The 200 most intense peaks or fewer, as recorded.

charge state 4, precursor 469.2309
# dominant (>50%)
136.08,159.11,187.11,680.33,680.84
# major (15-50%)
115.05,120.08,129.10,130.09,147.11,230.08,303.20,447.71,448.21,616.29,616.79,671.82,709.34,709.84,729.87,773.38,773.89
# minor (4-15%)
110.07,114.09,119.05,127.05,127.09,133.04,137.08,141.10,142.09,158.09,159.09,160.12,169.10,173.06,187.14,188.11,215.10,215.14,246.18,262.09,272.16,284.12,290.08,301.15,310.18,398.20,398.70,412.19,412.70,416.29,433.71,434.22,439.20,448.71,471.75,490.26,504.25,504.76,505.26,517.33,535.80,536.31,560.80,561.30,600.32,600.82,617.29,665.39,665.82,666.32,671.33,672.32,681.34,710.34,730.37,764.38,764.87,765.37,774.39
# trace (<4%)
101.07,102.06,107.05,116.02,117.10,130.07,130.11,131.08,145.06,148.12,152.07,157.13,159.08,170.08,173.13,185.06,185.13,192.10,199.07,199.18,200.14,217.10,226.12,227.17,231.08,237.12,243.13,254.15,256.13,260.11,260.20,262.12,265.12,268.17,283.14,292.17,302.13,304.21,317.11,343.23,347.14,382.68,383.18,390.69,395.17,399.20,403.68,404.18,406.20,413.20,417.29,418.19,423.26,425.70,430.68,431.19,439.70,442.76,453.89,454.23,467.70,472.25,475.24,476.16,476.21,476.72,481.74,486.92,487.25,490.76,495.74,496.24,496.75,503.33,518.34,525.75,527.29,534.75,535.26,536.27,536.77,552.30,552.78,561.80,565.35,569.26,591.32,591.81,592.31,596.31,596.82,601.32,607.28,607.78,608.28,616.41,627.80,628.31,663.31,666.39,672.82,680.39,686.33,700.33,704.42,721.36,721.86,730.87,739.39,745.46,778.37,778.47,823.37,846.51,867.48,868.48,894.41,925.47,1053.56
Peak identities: 147.11 = y1 +K | 310.18 = y2 +Y | 565.35 = y4 +RV | 442.76 = y6(2+) +YR | 535.80 = y7(2+) +W | 600.32 = y8(2+) +E | 680.33 = y9(2+) +C(+57.02) | 453.89 = y9(3+) | 729.87 = y10(2+) +V | 486.92 = y10(3+) | 773.38 = y11(2+) +S | 115.05 = b2 +GG | 230.08 = b3 +D | 129.10 = y1-18 | 130.09 = y1-17 | 292.17 = y2-18 | 704.42 = y5-17 | 867.48 = y6-17 | 1053.56 = y7-17 | 527.29 = y7-17(2+) | 591.32 = y8-18(2+) | 591.81 = y8-17(2+) | 671.33 = y9-18(2+) | 671.82 = y9-17(2+) | 721.36 = y10-17(2+) | 764.38 = y11-18(2+) | 764.87 = y11-17(2+) | 284.12 = internal DVS-18 | 302.13 = internal DVS | 347.14 = internal SVC(+57.02) | 476.16 = internal C(+57.02)EW | 102.06 = E immonium | 133.04 = C(cam) immonium | 136.08 = Y immonium | 159.09 = W immonium | 130.11 = y1-18 isotope | 137.08 = Y immonium isotope | 148.12 = y1 isotope | 231.08 = b3 isotope | 454.23 = y9(3+) isotope | 487.25 = y10(3+) isotope | 592.31 = y8-17(2+) isotope | 600.82 = y8(2+) isotope | 601.32 = y8(2+) 2nd isotope | 672.32 = y9-17(2+) isotope | 672.82 = y9-17(2+) 2nd isotope | 680.84 = y9(2+) isotope | 681.34 = y9(2+) 2nd isotope | 721.86 = y10-17(2+) isotope | 730.37 = y10(2+) isotope | 730.87 = y10(2+) 2nd isotope | 765.37 = y11-17(2+) isotope | 773.89 = y11(2+) isotope | 774.39 = y11(2+) 2nd isotope | 868.48 = y6-17 isotope
Candidates:
1. GGDVSVC(+57.02)EWYRRVYK	0.99
Formula: C83H124N24O24S; Calculated mass: 1872.8941 Da; Mass error: +0.2 ppm; Share of listed intensity explained: 41%; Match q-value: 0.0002; From protein: Cytochrome c oxidase subunit 6B1 (Cox6b1, P56391); Protein positions: 48-62; Observed mass: 1872.894 Da; Residues whose order the peaks leave open: Y10-R11, R12-V13
Probably mixed in: NGQTREHALLAYTLGVK (4+, m/z 468.51): 246.18 = y2 | 303.20 = y3 | 416.29 = y4 | 517.33 = y5 | 894.41 = b8

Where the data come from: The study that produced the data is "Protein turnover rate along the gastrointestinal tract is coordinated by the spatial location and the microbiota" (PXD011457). Sample origin: Mus musculus. Conditions of this sample: fraction: SAX fraction pH 3. The protease used was trypsin. Fragmentation | HCD.